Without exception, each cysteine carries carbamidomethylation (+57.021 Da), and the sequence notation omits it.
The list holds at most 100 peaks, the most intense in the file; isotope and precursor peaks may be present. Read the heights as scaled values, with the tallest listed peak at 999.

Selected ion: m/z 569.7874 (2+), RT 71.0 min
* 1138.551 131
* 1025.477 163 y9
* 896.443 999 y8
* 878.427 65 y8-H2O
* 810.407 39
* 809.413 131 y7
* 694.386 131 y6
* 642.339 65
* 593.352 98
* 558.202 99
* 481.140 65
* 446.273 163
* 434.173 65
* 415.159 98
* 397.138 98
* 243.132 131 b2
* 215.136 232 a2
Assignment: IESDTFGELK (prob. 90%)
Mods: none; Chemical formula: C50H79N11O19; Cleavages seen: 4 of 9

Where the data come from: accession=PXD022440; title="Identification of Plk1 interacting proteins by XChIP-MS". Material from Xenopus laevis was analysed. Conditions of this sample: material: chromatin immunoprecipitate from sperm nuclei replicated in egg extract; extract: formaldehyde cross-linked chromatin immunoprecipitation, in-gel tryptic digest. Enzyme: trypsin. Spectrometer: TripleTOF 4600.